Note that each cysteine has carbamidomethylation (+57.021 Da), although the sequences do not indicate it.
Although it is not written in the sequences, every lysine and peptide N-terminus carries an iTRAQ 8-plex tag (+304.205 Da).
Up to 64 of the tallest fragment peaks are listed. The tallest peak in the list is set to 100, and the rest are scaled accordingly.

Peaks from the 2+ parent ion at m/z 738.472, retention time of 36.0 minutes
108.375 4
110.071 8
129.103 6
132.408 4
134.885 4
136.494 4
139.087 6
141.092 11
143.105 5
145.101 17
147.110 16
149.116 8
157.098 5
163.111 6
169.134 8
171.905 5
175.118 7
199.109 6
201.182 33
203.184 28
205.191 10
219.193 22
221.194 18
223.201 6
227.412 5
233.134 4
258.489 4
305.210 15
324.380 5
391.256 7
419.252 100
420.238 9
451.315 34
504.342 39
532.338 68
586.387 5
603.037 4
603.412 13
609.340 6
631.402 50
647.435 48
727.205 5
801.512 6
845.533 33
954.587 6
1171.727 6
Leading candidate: NIVPTPVK [0.85] / other [0.15]
PTMs: only the fixed ones | Formula: C54[13C]14H118N16[15N]2O17 | Backbone bonds with an ion: 5 of 7 | From protein: Hydroxymethylglutaryl-CoA lyase, mitochondrial (HMGCL, A0A8C2SJ63)
Peak assignments: cleaved tag 305.210; a1+ 391.256; b1+ 419.252; y1+ 451.315; a2+ 504.342; b2+ 532.338; a3+ 603.412; b3+ 631.402; y3+ 647.435; y5+ 845.533

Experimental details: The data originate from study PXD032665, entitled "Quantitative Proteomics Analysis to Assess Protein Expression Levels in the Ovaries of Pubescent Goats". The origin of the sample is Capra hircus. The sample: strain: Anhui white goat; material: ovary; itraq mix: prepubertal and pubertal ovaries. The enzyme used for digestion was trypsin. Which instrument? Q Exactive HF.